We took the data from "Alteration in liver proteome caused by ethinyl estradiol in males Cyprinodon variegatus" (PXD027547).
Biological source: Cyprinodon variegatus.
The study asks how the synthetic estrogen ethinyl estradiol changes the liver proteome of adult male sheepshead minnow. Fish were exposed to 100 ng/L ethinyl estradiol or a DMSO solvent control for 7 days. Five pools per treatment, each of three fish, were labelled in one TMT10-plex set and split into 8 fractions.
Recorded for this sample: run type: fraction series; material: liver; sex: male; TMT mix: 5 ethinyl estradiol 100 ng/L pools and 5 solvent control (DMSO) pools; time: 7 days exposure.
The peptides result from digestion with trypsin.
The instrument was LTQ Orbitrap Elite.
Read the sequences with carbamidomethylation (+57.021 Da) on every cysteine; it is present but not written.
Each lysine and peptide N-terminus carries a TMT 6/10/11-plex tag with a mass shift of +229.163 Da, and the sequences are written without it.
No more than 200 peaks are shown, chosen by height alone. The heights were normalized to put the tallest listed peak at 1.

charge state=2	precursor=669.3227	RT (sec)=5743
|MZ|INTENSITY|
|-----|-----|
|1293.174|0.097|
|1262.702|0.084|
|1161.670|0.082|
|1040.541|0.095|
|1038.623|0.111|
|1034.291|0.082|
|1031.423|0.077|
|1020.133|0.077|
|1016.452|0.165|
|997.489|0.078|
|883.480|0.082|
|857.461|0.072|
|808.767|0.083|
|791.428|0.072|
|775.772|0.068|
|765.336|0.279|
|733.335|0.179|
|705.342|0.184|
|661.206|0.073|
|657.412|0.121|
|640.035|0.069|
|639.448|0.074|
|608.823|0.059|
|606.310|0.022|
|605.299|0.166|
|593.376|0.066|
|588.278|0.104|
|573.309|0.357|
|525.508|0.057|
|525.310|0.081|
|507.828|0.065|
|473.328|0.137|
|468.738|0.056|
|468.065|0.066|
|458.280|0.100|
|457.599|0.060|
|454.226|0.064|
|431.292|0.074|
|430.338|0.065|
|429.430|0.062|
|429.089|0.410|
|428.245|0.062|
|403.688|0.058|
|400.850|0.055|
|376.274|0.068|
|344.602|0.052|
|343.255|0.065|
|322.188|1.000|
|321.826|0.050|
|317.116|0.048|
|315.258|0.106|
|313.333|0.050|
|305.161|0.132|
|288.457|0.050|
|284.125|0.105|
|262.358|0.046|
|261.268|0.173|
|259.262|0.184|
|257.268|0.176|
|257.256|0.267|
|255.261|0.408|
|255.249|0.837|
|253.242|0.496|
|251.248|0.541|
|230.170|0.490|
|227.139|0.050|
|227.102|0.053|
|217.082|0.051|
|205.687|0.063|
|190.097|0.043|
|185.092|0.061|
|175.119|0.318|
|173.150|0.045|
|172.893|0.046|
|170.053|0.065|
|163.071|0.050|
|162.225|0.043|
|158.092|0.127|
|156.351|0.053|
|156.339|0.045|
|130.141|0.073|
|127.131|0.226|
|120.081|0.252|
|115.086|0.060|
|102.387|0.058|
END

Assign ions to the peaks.
y2 at 322.188 | whole tag at 230.170 | b3 at 573.309 | y1 at 175.119 | y6 at 765.336 | Imm-F at 120.081 | tag reporter at 127.131 | a4 at 705.342 | b4 at 733.335 | y5 at 605.299 | b7 at 1016.452 | y2-17 at 305.161 | y1-17 at 158.092 | a1 at 315.258 | int(PAD) at 284.125 | y5-17 at 588.278 | b2 at 458.280 | tag reporter at 130.141 | b1 at 343.255

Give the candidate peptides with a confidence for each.
LDDCPADFR, 0.99

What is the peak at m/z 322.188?
The peak at m/z 322.188 is y2: the last 2 residues (FR), charge 1+.